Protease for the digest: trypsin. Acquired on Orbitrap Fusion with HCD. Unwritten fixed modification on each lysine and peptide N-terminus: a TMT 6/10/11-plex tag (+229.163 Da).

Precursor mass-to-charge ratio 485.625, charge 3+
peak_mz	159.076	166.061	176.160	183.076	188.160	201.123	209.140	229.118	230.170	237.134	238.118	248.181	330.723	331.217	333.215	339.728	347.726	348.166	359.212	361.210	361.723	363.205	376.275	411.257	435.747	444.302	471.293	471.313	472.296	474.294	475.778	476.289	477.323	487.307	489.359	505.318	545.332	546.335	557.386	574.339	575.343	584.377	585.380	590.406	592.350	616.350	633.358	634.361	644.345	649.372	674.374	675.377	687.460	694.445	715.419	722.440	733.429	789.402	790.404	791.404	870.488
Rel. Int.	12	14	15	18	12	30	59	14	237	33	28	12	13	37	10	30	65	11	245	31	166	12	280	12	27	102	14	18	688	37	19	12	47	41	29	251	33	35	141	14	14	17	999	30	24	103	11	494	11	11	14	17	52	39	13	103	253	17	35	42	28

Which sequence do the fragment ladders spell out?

The precursor sits at m/z 485.625 with charge 3+, so the neutral mass is 1453.853 Da.

y series | from C-terminus | start H2O + H+ (19.018):
y1 376.275: +357.257 = K(+229.16)
y2 505.318: +129.043 = E
y3 634.361: +129.043 = E
y4 733.429: +99.068 = V
y5 870.488: +137.059 = H
Step from the last y ion to MH+: 584.37 = an unresolved gap

From the N-terminus, the b series, with one proton (1.007) as its origin:
b1 359.212: +358.205 = E with the terminal +229.16
b2 472.296: +113.084 = L/I
b3 585.380: +113.084 = L/I
b4 722.440: +137.060 = H

The peptide matched here is ELIHVEEK; its mass is calculated as 1453.855 Da. Telling L from I takes more than these masses.

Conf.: firm, 99%
Fragment matches: y1 +K = 376.275 | y2 +E = 505.318 | y3 +E = 634.361 | y4 +V = 733.429 | y5 +H = 870.488 | y5++ = 435.747 | b1 +E = 359.212 | b2 +L = 472.296 | b3 +I = 585.380 | b4 +H = 722.440 | b4++ = 361.723 | b5++ +V = 411.257 | b6++ +E = 475.778 | y2-H2O = 487.307 | y3-H2O = 616.350 | y4-H2O = 715.419 | a1 = 331.217 | a2 = 444.302 | a3 = 557.386 | a4 = 694.445 | VE-CO internal = 201.123 | HV-CO internal = 209.140 | VE internal = 229.118 | HV internal = 237.134 | whole tag = 230.170